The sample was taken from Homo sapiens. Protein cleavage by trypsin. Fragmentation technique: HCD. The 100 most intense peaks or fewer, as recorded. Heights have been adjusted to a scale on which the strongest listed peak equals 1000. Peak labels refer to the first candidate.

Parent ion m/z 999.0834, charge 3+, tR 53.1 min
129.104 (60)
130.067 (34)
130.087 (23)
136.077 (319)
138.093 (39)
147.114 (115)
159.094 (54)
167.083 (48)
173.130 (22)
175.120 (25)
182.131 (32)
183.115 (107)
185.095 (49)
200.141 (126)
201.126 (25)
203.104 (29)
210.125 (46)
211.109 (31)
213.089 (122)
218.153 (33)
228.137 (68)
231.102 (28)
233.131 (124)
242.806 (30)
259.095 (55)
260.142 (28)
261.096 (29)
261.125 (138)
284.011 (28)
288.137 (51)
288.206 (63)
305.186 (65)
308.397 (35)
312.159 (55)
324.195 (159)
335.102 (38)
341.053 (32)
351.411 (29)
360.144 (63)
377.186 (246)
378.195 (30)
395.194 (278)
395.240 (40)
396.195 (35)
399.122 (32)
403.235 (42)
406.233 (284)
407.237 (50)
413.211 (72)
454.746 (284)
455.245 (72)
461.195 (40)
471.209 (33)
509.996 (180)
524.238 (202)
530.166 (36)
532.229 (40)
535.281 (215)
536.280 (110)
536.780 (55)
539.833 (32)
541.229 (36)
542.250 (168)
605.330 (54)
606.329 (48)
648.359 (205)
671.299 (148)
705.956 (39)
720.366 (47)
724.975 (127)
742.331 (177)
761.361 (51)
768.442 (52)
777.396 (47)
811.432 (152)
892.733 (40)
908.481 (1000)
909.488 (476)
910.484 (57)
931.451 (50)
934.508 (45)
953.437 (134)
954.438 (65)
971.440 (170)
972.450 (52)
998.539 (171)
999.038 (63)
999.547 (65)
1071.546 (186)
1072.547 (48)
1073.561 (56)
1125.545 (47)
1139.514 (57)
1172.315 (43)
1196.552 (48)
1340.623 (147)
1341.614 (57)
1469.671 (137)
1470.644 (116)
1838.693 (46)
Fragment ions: 147.11 [y1 +K] | 218.15 [y2 +A] | 305.19 [y3 +S] | 406.23 [y4 +T] | 535.28 [y5 +E] | 648.36 [y6 +L] | 811.43 [y7 +Y] | 908.48 [y8 +P] | 454.75 [y8^2] | 1071.55 [y9 +Y] | 129.10 [y1-H2O] | 130.09 [y1-NH3] | 200.14 [y2-H2O] | 201.13 [y2-NH3] | 1340.62 [y12-H2O] | 671.30 [y12-NH3^2] | 1469.67 [y13-H2O] | 1470.64 [y13-NH3] | 185.10 [internal TT-H2O] | 203.10 [internal TT] | 213.09 [internal TE-H2O] | 231.10 [internal TE] | 233.13 [internal YP-CO] | 259.10 [internal EE] | 260.14 [internal TW-CO] | 261.10 [internal ME] | 261.13 [internal YP] | 288.14 [internal TW] | 360.14 [internal TEE] | 461.20 [internal TTEE] | 136.08 [imm Y] | 159.09 [imm W] | 407.24 [y4 M+1] | 455.25 [y8^2 M+1] | 536.28 [y5 M+1] | 909.49 [y8 M+1] | 910.48 [y8 M+2] | 1072.55 [y9 M+1]
Call: (+43.01)-QVTTEEAQTWC(+57.02)MEN(+0.98)GDYPYLETSAK
How sure: medium, 65%
Other possibilities: (+43.01)-QVTTEEAQTWC(+57.02)MENGDYPYLETSAK isolated at M+1 (very low, 10%); (+43.01)-QVTTEEAQ(+0.98)TWC(+57.02)MENGDYPYLETSAK (very low, 5%); (+43.01)-Q(+0.98)VTTEEAQTWC(+57.02)MENGDYPYLETSAK (very low, 5%)
Taxon: Homo sapiens | Precursor neutral mass: 2994.228 Da